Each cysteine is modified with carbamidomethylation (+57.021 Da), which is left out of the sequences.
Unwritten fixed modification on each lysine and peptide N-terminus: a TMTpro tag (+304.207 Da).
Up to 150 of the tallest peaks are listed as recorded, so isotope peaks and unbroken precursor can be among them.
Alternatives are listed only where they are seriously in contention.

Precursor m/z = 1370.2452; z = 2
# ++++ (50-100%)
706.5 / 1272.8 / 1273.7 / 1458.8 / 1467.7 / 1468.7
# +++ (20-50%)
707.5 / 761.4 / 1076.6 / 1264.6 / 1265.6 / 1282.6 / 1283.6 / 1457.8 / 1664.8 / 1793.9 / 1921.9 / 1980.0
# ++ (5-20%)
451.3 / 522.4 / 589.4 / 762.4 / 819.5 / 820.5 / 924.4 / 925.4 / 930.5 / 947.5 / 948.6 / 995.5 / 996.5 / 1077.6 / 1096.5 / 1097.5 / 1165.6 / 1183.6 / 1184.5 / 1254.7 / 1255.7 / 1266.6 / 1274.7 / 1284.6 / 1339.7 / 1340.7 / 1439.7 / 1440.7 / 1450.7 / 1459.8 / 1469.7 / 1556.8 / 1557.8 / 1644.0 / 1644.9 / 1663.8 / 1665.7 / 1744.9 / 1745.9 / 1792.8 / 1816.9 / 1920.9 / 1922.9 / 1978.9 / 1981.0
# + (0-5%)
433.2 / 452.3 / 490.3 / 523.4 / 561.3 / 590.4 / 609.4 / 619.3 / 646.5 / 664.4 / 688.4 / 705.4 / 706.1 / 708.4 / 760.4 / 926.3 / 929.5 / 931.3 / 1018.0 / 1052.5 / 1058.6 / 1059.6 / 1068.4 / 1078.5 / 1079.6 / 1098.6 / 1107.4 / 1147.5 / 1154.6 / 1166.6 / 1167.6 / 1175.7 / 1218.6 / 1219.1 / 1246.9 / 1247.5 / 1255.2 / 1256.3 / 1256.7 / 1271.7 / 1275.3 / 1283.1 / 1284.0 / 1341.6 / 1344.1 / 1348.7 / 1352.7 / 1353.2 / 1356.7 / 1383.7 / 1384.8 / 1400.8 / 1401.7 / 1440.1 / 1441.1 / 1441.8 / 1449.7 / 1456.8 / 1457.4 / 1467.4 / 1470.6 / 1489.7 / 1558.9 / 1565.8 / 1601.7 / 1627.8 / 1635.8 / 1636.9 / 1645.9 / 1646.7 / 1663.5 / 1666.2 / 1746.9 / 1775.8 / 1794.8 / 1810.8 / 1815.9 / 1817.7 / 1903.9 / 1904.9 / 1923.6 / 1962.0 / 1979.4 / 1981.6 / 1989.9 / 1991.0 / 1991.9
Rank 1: QGVGDYATSVGQPVEQLPSAK [0.99]
Formula: C108[13C]14H197N27[15N]4O39; Theoretical neutral mass: 2738.4736 Da; Precursor mass error: +0.8 ppm; Bonds covered: 16 of 20; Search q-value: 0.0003
Explained peaks:
- b(1), 433.2
- y(1), 451.3
- y(1) M+1, 452.3
- y(2), 522.4
- y(2) M+1, 523.4
- a(3), 561.3
- b(3), 589.4
- b(3) M+1, 590.4
- y(4)-H2O, 688.4
- y(4), 706.5
- y(4) M+1, 707.5
- b(5), 761.4
- b(5) M+1, 762.4
- y(5), 819.5
- y(5) M+1, 820.5
- b(6), 924.4
- b(6) M+1, 925.4
- y(6)-NH3, 930.5
- y(6), 947.5
- y(6) M+1, 948.6
- b(7), 995.5
- y(7)-H2O, 1058.6
- y(7), 1076.6
- y(7) M+1, 1077.6
- b(8), 1096.5
- b(9)-H2O, 1165.6
- b(9), 1183.6
- b(9) M+1, 1184.5
- y(9)-NH3, 1255.7
- b(10)-H2O, 1264.6
- y(9), 1272.8
- b(10), 1282.6
- b(11), 1339.7
- b(11) M+1, 1340.7
- y(10)-NH3, 1383.7
- y(10), 1400.8
- y(10) M+1, 1401.7
- y(11)-NH3, 1440.7
- b(12)-H2O, 1449.7
- b(12)-NH3, 1450.7
- y(11), 1457.8
- b(12), 1467.7
- y(12), 1556.8
- y(13), 1644.0
- b(14), 1663.8
- y(14), 1744.9
- b(15), 1792.8
- b(16), 1920.9
- y(16)-NH3, 1962.0
- y(16), 1978.9

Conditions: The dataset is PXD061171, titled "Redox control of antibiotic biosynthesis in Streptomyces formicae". The origin of the sample is Streptomyces formicae. Conditions of this sample: material: whole-cell biomass; medium: SFM agar; time: 5 days growth. Protein digestion was performed with trypsin. Which instrument and fragmentation? Orbitrap Eclipse and CID. The fragment scans are low resolution (about ±0.5 m/z).